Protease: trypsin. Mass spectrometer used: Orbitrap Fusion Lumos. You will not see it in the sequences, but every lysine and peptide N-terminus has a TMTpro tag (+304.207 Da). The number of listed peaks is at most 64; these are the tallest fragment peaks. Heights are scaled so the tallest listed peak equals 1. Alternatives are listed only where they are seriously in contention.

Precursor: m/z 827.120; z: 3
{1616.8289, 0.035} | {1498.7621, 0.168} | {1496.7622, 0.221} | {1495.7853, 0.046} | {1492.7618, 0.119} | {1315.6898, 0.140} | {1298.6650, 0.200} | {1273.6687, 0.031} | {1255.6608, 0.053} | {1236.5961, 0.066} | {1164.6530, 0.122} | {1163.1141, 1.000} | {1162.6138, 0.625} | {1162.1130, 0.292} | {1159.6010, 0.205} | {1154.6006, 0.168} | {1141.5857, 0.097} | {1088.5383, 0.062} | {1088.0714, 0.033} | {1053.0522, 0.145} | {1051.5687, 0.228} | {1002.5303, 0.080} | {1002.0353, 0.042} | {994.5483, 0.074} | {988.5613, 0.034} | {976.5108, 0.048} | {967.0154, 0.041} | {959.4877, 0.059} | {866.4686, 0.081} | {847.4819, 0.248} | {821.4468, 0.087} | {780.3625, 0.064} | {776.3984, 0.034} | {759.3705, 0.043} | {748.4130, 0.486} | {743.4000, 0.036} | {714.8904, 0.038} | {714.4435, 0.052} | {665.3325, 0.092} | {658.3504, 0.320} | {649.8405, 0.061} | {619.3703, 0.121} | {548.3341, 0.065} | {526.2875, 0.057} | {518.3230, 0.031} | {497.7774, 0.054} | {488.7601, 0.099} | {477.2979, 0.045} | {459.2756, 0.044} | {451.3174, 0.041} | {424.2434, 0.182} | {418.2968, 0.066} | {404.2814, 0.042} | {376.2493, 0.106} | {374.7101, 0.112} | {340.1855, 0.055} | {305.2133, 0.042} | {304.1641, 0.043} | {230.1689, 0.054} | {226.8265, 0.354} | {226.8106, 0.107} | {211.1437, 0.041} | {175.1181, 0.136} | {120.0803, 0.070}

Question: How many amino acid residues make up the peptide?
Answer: 20 residues.

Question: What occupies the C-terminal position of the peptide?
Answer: The residue is arginine (R).

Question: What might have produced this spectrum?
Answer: ATAAEVFGLPLETVTSEQRR, probability 99%

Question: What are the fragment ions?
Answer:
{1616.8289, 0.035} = ? | {1498.7621, 0.168} = ? | {1496.7622, 0.221} = ? | {1495.7853, 0.046} = ? | {1492.7618, 0.119} = ? | {1315.6898, 0.140} = y11+ | {1298.6650, 0.200} = y11-NH3+ | {1273.6687, 0.031} = ? | {1255.6608, 0.053} = ? | {1236.5961, 0.066} = ? | {1164.6530, 0.122} = b9+ | {1163.1141, 1.000} = ? | {1162.6138, 0.625} = ? | {1162.1130, 0.292} = ? | {1159.6010, 0.205} = ? | {1154.6006, 0.168} = ? | {1141.5857, 0.097} = ? | {1088.5383, 0.062} = ? | {1088.0714, 0.033} = ? | {1053.0522, 0.145} = ? | {1051.5687, 0.228} = b8+ | {1002.5303, 0.080} = y18++ isotope | {1002.0353, 0.042} = y18++ | {994.5483, 0.074} = b7+ | {988.5613, 0.034} = ? | {976.5108, 0.048} = y8+ | {967.0154, 0.041} = ? | {959.4877, 0.059} = y8-NH3+ | {866.4686, 0.081} = y15++ | {847.4819, 0.248} = b6+ | {821.4468, 0.087} = precursor-NH3+++ | {780.3625, 0.064} = ? | {776.3984, 0.034} = y6+ | {759.3705, 0.043} = y6-NH3+ | {748.4130, 0.486} = b5+ | {743.4000, 0.036} = y13++ | {714.8904, 0.038} = y12++ | {714.4435, 0.052} = ? | {665.3325, 0.092} = ? | {658.3504, 0.320} = y11++ | {649.8405, 0.061} = y11-NH3++ | {619.3703, 0.121} = b4+ | {548.3341, 0.065} = b3+ | {526.2875, 0.057} = ? | {518.3230, 0.031} = ? | {497.7774, 0.054} = ? | {488.7601, 0.099} = y8++ | {477.2979, 0.045} = b2+ | {459.2756, 0.044} = y3+ | {451.3174, 0.041} = ? | {424.2434, 0.182} = ? | {418.2968, 0.066} = ? | {404.2814, 0.042} = ? | {376.2493, 0.106} = b1+ | {374.7101, 0.112} = ? | {340.1855, 0.055} = int PLE | {305.2133, 0.042} = whole tag | {304.1641, 0.043} = int VFG | {230.1689, 0.054} = ? | {226.8265, 0.354} = ? | {226.8106, 0.107} = ? | {211.1437, 0.041} = ? | {175.1181, 0.136} = y1+ | {120.0803, 0.070} = Imm-F

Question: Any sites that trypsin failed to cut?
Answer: Number missed: 1, directly after R19.

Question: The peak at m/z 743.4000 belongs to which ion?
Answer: m/z 743.4000: y13++, the last 13 residues (GLPLETVTSEQRR), charge 2+.